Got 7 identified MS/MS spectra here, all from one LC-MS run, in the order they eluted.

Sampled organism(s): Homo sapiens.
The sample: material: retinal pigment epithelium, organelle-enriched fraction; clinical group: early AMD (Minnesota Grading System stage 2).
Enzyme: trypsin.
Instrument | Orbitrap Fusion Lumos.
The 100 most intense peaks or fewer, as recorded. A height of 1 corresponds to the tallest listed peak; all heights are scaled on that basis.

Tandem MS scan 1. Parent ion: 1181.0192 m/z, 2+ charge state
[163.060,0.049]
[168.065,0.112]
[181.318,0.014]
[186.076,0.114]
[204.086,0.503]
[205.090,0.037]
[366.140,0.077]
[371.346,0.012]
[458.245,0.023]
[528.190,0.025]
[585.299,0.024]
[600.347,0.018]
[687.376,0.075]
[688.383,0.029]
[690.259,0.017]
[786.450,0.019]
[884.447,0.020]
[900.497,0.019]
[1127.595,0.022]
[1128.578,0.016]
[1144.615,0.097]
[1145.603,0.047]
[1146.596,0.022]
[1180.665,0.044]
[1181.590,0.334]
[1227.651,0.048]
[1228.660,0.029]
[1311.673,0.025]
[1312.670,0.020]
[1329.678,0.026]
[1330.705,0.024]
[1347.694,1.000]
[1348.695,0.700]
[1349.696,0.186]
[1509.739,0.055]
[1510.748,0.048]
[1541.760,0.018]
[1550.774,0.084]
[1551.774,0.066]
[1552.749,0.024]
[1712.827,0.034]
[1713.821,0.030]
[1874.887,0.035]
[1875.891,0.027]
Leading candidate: IMN[+1216.4229]VSGGPITR
Assignment confidence: 90%
Other candidates: -
Molecular formula: C94H161N17O50S | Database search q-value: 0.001 | Organism: Homo sapiens
Marked peaks: y6 at 600.347, y7 at 687.376, y8 at 786.450, y9 at 900.497, b4 at 458.245, ox HexNAc-2H2O at 168.065, ox HexNAc-H2O at 186.076, ox HexNAc at 204.086, ox HexHexNAc at 366.140, ox Hex2HexNAc at 528.190, Y0 at 1144.615, Y1 at 1347.694, Y2 at 1550.774, Y3 at 1712.827, Y4 at 1874.887, ox HexNAc iso1 at 205.090, y7 iso1 at 688.383, Y1 iso1 at 1348.695, Y1 iso2 at 1349.696, Y2 iso1 at 1551.774, Y3 iso1 at 1713.821, Y4 iso1 at 1875.891

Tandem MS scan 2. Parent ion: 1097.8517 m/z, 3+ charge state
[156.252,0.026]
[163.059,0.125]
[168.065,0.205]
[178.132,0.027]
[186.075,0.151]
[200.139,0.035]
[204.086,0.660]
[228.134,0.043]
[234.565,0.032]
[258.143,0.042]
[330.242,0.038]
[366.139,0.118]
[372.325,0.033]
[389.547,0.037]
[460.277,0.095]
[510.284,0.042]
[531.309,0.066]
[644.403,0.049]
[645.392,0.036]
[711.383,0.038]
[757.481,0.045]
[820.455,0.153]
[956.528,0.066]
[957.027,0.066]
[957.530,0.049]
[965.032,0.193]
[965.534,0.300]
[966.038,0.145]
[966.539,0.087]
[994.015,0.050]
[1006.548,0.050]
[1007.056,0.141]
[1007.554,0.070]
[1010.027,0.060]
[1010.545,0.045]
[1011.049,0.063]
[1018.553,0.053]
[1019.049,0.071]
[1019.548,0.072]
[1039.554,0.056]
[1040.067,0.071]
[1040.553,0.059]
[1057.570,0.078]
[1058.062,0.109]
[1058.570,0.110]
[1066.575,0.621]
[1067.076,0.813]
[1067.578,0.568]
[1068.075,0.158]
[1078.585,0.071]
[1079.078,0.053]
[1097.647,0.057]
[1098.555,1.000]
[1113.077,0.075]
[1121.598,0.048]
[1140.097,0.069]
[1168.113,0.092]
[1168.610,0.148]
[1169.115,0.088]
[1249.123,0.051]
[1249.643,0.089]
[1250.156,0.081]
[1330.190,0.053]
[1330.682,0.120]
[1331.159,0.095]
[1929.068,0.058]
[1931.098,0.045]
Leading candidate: NLEKNSTKQEILAALEK with an N-glycan of about 1362 Da, composition not settled
Assignment confidence: 90%
Other candidates: -
Marked peaks: y4 at 460.277, y5 at 531.309, y6 at 644.403, y7 at 757.481, b2 at 228.134, y2-H2O at 258.143, a2 at 200.139, ox HexNAc-2H2O at 168.065, ox HexNAc-H2O at 186.075, ox HexNAc at 204.086, ox HexHexNAc at 366.139, Y1+++ at 711.383, Y0++ at 965.032, Y1++ at 1066.575, Y2++ at 1168.113, Y0 at 1929.068, Y0++ iso1 at 965.534, Y0++ iso2 at 966.038, Y0++ iso3 at 966.539, Y1++ iso1 at 1067.076, Y1++ iso2 at 1067.578, Y1++ iso3 at 1068.075, Y2++ iso1 at 1168.610, Y2++ iso2 at 1169.115

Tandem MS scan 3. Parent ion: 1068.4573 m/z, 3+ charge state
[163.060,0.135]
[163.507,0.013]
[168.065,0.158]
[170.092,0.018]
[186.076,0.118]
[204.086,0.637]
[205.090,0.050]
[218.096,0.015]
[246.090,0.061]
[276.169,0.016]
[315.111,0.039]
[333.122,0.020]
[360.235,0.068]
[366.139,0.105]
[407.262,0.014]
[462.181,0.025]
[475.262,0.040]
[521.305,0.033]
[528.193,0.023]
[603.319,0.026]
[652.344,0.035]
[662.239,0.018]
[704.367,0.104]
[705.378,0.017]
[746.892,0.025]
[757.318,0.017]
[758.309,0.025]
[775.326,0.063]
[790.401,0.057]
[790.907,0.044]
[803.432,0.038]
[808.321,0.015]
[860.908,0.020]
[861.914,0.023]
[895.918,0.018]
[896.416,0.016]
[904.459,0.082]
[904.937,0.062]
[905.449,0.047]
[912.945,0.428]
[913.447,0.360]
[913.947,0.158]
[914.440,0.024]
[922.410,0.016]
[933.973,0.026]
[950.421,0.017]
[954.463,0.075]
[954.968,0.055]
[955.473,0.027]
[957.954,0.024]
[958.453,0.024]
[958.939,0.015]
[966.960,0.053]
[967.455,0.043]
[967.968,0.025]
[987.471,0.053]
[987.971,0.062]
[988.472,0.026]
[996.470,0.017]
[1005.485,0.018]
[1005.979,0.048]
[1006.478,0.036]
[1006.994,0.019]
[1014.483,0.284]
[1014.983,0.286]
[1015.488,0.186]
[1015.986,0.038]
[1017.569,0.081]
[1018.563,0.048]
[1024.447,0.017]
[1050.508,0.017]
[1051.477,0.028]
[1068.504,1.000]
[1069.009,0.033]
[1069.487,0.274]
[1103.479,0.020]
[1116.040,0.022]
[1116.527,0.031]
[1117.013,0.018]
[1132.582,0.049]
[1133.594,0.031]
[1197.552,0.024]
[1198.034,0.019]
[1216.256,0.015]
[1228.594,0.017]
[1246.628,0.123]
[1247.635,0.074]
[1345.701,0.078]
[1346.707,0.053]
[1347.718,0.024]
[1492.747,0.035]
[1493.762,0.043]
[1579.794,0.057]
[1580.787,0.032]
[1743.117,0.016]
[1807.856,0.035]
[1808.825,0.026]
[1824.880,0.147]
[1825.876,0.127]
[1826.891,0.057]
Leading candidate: N[+1378.4757]MSFVNDLTVTQDGRK
Assignment confidence: 90%
Other candidates: -
Molecular formula: C128H211N25O67S | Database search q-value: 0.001 | Organism: Homo sapiens
Marked peaks: y3 at 360.235, y4 at 475.262, y5 at 603.319, y6 at 704.367, y7 at 803.432, y9 at 1017.569, y10 at 1132.582, y11 at 1246.628, y12 at 1345.701, y13 at 1492.747, y13++ at 746.892, y14 at 1579.794, y14++ at 790.401, b2 at 246.090, b3 at 333.122, b7 at 808.321, b3-H2O at 315.111, b4-H2O at 462.181, a2 at 218.096, ox HexNAc-2H2O at 168.065, ox HexNAc-H2O at 186.076, ox HexNAc at 204.086, ox HexHexNAc at 366.139, ox Hex2HexNAc at 528.193, Y0++ at 912.945, Y1++ at 1014.483, Y2++ at 1116.040, Y0 at 1824.880, ox HexNAc iso1 at 205.090, y14++ iso1 at 790.907, Y0++ iso1 at 913.447, Y0++ iso2 at 913.947, Y1++ iso1 at 1014.983, Y1++ iso2 at 1015.488, Y1++ iso3 at 1015.986, y10 iso1 at 1133.594, y11 iso1 at 1247.635, y12 iso1 at 1346.707, y12 iso2 at 1347.718, y13 iso1 at 1493.762, y14 iso1 at 1580.787, Y0 iso1 at 1825.876, Y0 iso2 at 1826.891

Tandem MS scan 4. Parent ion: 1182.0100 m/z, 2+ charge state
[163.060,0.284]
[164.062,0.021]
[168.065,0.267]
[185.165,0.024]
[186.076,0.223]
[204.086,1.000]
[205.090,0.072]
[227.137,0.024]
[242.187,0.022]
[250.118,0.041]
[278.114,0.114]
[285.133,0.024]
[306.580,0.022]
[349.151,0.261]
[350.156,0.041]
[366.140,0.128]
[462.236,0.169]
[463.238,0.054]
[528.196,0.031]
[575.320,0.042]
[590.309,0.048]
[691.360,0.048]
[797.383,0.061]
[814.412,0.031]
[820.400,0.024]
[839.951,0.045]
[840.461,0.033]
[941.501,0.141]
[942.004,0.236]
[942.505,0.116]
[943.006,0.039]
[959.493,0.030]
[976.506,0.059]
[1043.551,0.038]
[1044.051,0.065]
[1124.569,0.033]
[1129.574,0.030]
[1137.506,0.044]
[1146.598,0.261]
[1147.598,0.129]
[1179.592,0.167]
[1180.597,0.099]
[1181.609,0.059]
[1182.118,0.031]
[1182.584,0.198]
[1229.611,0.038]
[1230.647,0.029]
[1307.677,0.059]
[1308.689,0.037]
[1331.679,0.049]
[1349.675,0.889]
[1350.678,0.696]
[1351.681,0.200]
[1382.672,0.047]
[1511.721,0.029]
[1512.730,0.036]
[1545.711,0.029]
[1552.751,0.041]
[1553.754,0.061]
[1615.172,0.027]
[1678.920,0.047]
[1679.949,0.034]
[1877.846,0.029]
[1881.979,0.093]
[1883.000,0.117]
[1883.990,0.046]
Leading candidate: VIN[+1216.4229]ETWAWK
Assignment confidence: 90%
Other candidates: -
Molecular formula: C101H155N15O49 | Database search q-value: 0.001 | Organism: Homo sapiens
Marked peaks: y4 at 590.309, y5 at 691.360, y6 at 820.400, b7 at 814.412, b7-NH3 at 797.383, a2 at 185.165, ox HexNAc-2H2O at 168.065, ox HexNAc-H2O at 186.076, ox HexNAc at 204.086, ox HexHexNAc at 366.140, ox Hex2HexNAc at 528.196, Y0 at 1146.598, Y1 at 1349.675, Y2 at 1552.751, ox HexNAc iso1 at 205.090, Y0 iso1 at 1147.598, Y1 iso1 at 1350.678, Y1 iso2 at 1351.681, Y2 iso1 at 1553.754

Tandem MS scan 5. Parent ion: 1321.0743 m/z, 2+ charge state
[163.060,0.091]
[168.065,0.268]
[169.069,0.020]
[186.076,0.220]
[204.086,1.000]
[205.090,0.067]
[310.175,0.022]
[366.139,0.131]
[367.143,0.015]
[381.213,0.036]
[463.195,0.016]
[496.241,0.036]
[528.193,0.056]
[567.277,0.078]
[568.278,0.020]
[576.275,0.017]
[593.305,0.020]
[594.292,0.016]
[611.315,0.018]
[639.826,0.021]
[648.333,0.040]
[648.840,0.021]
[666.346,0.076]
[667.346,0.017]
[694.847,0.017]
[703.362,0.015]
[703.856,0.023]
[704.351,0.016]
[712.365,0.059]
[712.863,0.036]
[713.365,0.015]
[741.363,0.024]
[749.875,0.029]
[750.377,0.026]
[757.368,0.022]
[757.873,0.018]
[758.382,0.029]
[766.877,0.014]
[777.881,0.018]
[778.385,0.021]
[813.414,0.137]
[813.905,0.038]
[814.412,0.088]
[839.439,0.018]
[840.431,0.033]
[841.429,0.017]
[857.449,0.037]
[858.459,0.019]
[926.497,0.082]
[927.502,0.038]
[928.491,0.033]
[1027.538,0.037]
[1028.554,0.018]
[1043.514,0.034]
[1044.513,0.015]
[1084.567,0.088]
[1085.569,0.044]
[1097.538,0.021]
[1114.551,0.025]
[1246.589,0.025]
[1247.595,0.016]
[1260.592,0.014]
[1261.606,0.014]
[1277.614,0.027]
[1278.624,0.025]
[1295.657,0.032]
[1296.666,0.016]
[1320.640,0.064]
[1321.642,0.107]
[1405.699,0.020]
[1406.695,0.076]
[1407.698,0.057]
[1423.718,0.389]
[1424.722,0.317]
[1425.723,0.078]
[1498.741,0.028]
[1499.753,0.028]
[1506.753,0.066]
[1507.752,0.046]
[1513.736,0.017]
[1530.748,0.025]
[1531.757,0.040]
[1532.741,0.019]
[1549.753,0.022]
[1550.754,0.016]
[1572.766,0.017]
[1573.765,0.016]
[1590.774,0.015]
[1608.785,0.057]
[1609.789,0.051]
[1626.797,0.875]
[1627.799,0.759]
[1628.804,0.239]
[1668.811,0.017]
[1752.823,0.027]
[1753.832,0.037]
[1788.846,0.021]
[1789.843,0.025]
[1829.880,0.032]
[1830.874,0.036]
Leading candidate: AGPN[+1216.4229]GTLFVADAYK isolated at M+1
Assignment confidence: 90%
Other candidates: -
Molecular formula: C111H174N18O55 | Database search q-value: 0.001 | Organism: Homo sapiens
Marked peaks: y2 at 310.175, y3 at 381.213, y4 at 496.241, y5 at 567.277, y6 at 666.346, y7 at 813.414, y8 at 926.497, y9 at 1027.538, y10 at 1084.567, y12 at 1295.657, y12++ at 648.333, b7 at 611.315, b8 at 758.382, b9 at 857.449, b10 at 928.491, b11 at 1043.514, b12 at 1114.551, b13 at 1277.614, y12-NH3++ at 639.826, b7-H2O at 593.305, b7-NH3 at 594.292, b8-NH3 at 741.363, b9-H2O at 839.439, b9-NH3 at 840.431, b13-NH3 at 1260.592, ox HexNAc-2H2O at 168.065, ox HexNAc-H2O at 186.076, ox HexNAc at 204.086, ox HexHexNAc at 366.139, ox Hex2HexNAc at 528.193, Y0++ at 712.365, Y1++ at 813.905, Y0 at 1423.718, Y1 at 1626.797, Y2 at 1829.880, ox HexNAc-2H2O iso1 at 169.069, ox HexNAc iso1 at 205.090, ox HexHexNAc iso1 at 367.143, y5 iso1 at 568.278, y12++ iso1 at 648.840, y6 iso1 at 667.346, Y0++ iso1 at 712.863, Y0++ iso2 at 713.365, Y1++ iso1 at 814.412, b9-NH3 iso1 at 841.429, b9 iso1 at 858.459, y8 iso1 at 927.502, b11 iso1 at 1044.513, y10 iso1 at 1085.569, b13 iso1 at 1278.624, y12 iso1 at 1296.666, Y0 iso1 at 1424.722, Y0 iso2 at 1425.723, Y1 iso1 at 1627.799, Y1 iso2 at 1628.804, Y2 iso1 at 1830.874

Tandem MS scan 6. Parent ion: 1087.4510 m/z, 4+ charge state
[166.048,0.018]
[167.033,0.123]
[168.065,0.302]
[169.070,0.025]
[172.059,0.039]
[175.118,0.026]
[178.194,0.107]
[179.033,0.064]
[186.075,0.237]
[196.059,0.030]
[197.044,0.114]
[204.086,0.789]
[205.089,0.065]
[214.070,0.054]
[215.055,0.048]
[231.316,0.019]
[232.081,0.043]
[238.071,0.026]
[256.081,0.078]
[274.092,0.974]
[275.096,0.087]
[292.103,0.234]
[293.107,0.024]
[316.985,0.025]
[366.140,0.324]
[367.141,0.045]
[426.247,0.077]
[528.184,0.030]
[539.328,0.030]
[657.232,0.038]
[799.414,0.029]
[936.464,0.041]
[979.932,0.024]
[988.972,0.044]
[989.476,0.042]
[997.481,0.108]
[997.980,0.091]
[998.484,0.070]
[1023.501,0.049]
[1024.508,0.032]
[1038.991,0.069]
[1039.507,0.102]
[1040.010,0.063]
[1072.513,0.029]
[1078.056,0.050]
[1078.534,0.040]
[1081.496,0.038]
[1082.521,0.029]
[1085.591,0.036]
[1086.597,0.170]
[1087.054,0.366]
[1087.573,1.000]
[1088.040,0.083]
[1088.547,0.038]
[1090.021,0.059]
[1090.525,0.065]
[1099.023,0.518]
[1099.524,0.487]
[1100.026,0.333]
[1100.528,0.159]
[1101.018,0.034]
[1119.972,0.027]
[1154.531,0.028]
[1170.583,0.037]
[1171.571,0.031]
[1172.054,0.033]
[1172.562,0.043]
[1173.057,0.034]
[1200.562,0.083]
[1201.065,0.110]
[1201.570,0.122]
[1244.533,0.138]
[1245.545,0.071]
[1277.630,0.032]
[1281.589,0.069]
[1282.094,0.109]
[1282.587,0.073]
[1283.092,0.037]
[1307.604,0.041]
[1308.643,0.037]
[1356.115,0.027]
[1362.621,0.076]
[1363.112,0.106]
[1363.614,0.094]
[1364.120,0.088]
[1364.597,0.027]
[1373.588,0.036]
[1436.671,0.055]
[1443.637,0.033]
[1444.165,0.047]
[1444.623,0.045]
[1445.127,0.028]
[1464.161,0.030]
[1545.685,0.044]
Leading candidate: TN[+2350.8304]ITQEHFSHMELPGPR isolated at M+2
Assignment confidence: 90%
Other candidates: -
Molecular formula: C176H278N32O92S | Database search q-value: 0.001 | Organism: Homo sapiens
Marked peaks: y1 at 175.118, y4 at 426.247, y5 at 539.328, y7 at 799.414, y8 at 936.464, y9 at 1023.501, y10 at 1170.583, y12 at 1436.671, ox HexNAc-2H2O at 168.065, ox HexNAc-H2O at 186.075, ox HexNAc at 204.086, ox NeuAc-H2O at 274.092, ox NeuAc at 292.103, ox HexHexNAc at 366.140, ox Hex2HexNAc at 528.184, ox HexHexNAcNeuAc at 657.232, Y0++ at 997.481, Y1++ at 1099.023, Y1+Fuc++ at 1172.054, Y2++ at 1200.562, Y3++ at 1281.589, Y4++ at 1362.621, Y5++ at 1443.637, ox HexNAc-2H2O iso1 at 169.070, ox HexNAc iso1 at 205.089, ox NeuAc-H2O iso1 at 275.096, ox NeuAc iso1 at 293.107, ox HexHexNAc iso1 at 367.141, Y0++ iso1 at 997.980, Y0++ iso2 at 998.484, y9 iso1 at 1024.508, Y1++ iso1 at 1099.524, Y1++ iso2 at 1100.026, Y1++ iso3 at 1100.528, Y1+Fuc++ iso1 at 1172.562, Y1+Fuc++ iso2 at 1173.057, Y2++ iso1 at 1201.065, Y2++ iso2 at 1201.570, Y3++ iso1 at 1282.094, Y3++ iso2 at 1282.587, Y3++ iso3 at 1283.092, Y4++ iso1 at 1363.112, Y4++ iso2 at 1363.614, Y4++ iso3 at 1364.120

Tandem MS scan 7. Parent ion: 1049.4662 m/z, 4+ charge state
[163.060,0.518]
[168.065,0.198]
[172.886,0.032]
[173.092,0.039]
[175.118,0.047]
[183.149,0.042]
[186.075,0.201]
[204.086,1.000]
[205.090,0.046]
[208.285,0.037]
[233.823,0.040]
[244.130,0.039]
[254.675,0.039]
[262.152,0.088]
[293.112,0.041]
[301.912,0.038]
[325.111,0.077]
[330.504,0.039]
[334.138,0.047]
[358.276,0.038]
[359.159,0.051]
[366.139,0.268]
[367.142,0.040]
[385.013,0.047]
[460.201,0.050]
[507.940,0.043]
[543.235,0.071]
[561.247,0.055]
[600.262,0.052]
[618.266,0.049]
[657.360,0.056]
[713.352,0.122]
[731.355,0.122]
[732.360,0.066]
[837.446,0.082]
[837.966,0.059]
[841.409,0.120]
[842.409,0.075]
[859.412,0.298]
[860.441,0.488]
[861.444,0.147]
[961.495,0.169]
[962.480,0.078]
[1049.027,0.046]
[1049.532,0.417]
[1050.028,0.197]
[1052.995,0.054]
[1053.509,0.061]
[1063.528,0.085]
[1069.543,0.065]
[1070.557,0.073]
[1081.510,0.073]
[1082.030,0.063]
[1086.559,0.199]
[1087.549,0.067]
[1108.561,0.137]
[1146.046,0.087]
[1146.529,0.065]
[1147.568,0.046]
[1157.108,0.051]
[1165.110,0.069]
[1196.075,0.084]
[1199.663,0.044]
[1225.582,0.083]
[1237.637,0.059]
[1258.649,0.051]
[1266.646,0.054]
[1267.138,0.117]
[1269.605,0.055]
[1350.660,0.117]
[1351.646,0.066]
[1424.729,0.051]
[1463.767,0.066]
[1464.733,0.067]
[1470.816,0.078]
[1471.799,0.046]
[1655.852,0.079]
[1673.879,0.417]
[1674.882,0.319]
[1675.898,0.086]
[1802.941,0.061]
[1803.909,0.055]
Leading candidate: TAADTTGLQPILNQFTPAN[+1864.6342]ISR isolated at M+1
Assignment confidence: 90%
Other candidates: -
Molecular formula: C171H281N31O89 | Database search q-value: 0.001 | Organism: Homo sapiens
Marked peaks: y1 at 175.118, y2 at 262.152, y6 at 657.360, y10 at 1147.568, y13 at 1470.816, b2 at 173.092, b3 at 244.130, b4 at 359.159, b5 at 460.201, b6 at 561.247, b7 at 618.266, b8 at 731.355, b9 at 859.412, b11 at 1069.543, b14 at 1424.729, y20-NH3++ at 1070.557, b6-H2O at 543.235, b7-H2O at 600.262, b8-H2O at 713.352, b9-H2O at 841.409, b16-NH3 at 1655.852, ox HexNAc-2H2O at 168.065, ox HexNAc-H2O at 186.075, ox HexNAc at 204.086, ox HexHexNAc at 366.139, Y0++ at 1165.110, Y1++ at 1266.646, ox HexNAc iso1 at 205.090, ox HexHexNAc iso1 at 367.142, b8 iso1 at 732.360, b9-H2O iso1 at 842.409, Y1++ iso1 at 1267.138